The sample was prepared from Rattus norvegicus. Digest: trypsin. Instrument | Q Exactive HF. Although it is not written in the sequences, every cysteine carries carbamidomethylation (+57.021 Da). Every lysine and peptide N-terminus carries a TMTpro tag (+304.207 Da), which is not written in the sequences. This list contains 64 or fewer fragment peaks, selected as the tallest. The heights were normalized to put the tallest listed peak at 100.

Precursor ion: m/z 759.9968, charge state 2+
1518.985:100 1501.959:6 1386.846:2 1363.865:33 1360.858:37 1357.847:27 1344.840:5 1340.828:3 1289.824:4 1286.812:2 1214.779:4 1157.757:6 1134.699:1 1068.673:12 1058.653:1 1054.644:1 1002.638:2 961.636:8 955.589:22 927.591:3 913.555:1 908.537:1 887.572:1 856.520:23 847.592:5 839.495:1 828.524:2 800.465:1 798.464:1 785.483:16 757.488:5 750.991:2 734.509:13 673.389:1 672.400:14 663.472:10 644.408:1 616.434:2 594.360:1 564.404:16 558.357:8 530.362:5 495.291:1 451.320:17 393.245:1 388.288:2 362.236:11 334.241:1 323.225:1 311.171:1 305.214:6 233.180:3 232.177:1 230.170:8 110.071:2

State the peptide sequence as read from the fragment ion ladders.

In neutral form, the 2+ precursor at m/z 759.9968 has a mass of 1517.979 Da.

y ions, from the C-terminus, starting at water plus a proton (19.018):
y1 451.320: +432.302 = K(+304.21)
y2 564.404: +113.084 = L/I
y3 663.472: +99.068 = V
y4 734.509: +71.037 = A
y5 847.592: +113.083 = L/I
y6 961.636: +114.044 = N
y8 1157.757: +196.121 = a gap consistent with P + V
MH+ - last y ion: 361.23 = G with the terminal +304.21

From the N-terminus, the b series, with one proton (1.007) as its origin:
b1 362.236: +361.229 = G with the terminal +304.21
b3 558.357: +196.121 = a gap consistent with P + V
b4 672.400: +114.043 = N
b5 785.483: +113.083 = L/I
b6 856.520: +71.037 = A
b7 955.589: +99.069 = V
b8 1068.673: +113.084 = L/I
Whole peptide (MH+, less water) minus the last b ion: 432.30 = K(+304.21)

The steps fix G{196.121}NLAVLK, where a mass stands for residues that they leave open. Leu and Ile weigh the same, so both are written L.

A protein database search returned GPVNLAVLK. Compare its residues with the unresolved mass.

- PV: calculated 196.121, observed 196.121
Whole peptide: calculated 1517.979 Da, measured 1517.979.

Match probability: 99%
Peak assignments: whole tag 305.21 | internal-PVN 311.17 | a1 334.24 | b1 362.24 | y1 451.32 | internal-PVNLA 495.29 | a3 530.36 | b3 558.36 | y2 564.40 | internal-PVNLAV 594.36 | a4 644.41 | y3 663.47 | b4 672.40 | y4 734.51 | prec-H2O 2+ 750.99 | a5 757.49 | b5 785.48 | a6 828.52 | b6-NH3 839.50 | y5 847.59 | b6 856.52 | a7 927.59 | b7 955.59 | y6 961.64 | b8 1068.67 | y8 1157.76 | prec 1518.99